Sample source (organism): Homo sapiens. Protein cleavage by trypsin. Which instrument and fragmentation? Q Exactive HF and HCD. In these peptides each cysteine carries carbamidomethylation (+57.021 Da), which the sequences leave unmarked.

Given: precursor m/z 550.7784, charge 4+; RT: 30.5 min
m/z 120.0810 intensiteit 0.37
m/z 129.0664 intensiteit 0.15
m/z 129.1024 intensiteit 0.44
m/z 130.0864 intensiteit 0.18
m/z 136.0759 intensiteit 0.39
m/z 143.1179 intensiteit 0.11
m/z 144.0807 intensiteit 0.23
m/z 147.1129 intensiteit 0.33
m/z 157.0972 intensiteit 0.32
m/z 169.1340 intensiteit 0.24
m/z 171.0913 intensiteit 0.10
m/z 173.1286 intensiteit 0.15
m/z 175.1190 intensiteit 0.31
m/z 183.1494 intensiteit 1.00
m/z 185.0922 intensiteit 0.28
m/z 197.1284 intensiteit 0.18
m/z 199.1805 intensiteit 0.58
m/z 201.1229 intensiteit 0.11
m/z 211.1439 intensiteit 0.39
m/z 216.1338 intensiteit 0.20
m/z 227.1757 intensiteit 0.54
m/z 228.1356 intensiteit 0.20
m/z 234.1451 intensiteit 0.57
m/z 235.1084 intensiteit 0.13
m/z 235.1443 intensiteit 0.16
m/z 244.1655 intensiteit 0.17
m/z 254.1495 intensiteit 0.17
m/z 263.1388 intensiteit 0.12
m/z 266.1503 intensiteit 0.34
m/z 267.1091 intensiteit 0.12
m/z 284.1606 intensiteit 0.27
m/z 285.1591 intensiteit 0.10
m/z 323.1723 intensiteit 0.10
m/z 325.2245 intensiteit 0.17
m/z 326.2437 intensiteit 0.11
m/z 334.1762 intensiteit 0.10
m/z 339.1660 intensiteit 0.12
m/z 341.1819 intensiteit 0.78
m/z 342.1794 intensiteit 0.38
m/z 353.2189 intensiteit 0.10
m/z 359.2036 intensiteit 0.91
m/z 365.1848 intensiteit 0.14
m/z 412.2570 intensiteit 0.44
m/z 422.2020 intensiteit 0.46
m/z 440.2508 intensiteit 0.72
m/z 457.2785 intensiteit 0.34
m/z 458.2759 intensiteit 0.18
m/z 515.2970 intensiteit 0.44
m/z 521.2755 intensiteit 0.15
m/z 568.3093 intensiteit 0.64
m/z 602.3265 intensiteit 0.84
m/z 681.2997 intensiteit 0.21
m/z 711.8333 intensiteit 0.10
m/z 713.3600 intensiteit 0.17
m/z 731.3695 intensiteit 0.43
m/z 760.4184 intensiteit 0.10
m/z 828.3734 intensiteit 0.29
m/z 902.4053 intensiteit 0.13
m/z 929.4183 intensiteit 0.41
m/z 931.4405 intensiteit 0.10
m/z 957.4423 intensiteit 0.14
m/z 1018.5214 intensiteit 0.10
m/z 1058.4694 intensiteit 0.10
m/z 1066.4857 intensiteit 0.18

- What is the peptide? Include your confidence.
  #1 SPVGVQPILNEHTFCVGMSK (prob. 99%)

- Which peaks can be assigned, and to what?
  120.0810 [imm F]; 129.1024 [y1-H2O]; 130.0864 [y1-NH3]; 147.1129 [y1]; 157.0972 [a2]; 185.0922 [b2]; 216.1338 [y2-H2O]; 234.1451 [y2]; 254.1495 [int(PVG)]; 266.1503 [b3-H2O]; 284.1606 [b3]; 323.1723 [b4-H2O]; 341.1819 [b4]; 353.2189 [int(PVGV)]; 365.1848 [y3]; 412.2570 [a5]; 440.2508 [b5]; 521.2755 [y5]; 568.3093 [b6]; 681.2997 [y6]; 711.8333 [y12++]; 828.3734 [y7]; 929.4183 [y8]; 1066.4857 [y9]